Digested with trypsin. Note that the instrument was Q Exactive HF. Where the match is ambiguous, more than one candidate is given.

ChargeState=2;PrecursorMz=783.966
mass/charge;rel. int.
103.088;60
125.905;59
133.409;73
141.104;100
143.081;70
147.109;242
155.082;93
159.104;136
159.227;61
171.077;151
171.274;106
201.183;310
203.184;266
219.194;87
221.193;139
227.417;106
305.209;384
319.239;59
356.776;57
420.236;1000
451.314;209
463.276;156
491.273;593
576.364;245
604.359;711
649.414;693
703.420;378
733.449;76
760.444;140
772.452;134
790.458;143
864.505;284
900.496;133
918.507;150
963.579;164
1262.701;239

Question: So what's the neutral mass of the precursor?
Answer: 1565.917 Da, where the mass equals 2 times (m/z − 1.00728).

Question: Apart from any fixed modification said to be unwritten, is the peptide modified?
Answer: Yes, the peptide carries an iTRAQ 8-plex tag on the N-terminus and an iTRAQ 8-plex tag on K9.

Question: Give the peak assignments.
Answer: 305.21 [tag ion], 420.24 [b1], 451.31 [y1], 463.28 [a2], 491.27 [b2], 576.36 [a3], 604.36 [b3], 649.41 [y3], 703.42 [b4], 760.44 [y4-NH3], 772.45 [b5-H2O], 790.46 [b5], 864.51 [y5], 900.50 [b6-H2O], 918.51 [b6], 963.58 [y6]

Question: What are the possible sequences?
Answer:
  (itraq8)-DALVSQPTK(itraq8) - 0.99

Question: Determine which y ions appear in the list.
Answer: y1, y3, y5 and y6.